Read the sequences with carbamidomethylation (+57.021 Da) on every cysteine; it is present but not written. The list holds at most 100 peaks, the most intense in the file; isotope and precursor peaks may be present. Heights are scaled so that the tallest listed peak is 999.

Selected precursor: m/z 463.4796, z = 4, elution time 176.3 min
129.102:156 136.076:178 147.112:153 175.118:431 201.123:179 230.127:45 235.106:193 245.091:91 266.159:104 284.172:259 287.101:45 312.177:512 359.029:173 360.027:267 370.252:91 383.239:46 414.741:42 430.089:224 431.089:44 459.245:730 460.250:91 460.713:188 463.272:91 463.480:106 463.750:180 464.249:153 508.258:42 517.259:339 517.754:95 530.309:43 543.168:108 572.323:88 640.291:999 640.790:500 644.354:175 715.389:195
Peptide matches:
1) [Gln->pyro-Glu]-QLDHGRETLMDIFHR | 90%
Mods: cyclisation to pyroglutamate on the N-terminus
Molecular formula: C80H123N25O24S
Calculated monoisotopic mass: 1849.8894 Da
Error: -0.0 ppm
Explained intensity: 55%
Bond coverage: 6 of 14
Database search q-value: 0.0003
Fragment assignments: y1 175.118, y3++ 230.127, y2 312.177, y3 459.245, y3 M+1 460.250, b8++ 460.713, p++++ 463.480, b9-H2O++ 508.258, b9++ 517.259, y4 572.323, b11++ 640.291, b11++ M+1 640.790

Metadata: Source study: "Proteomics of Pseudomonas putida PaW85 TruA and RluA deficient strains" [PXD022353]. The origin of the sample is Pseudomonas putida KT2440. The digest was prepared with trypsin. The mass spectrometer was LTQ Orbitrap XL.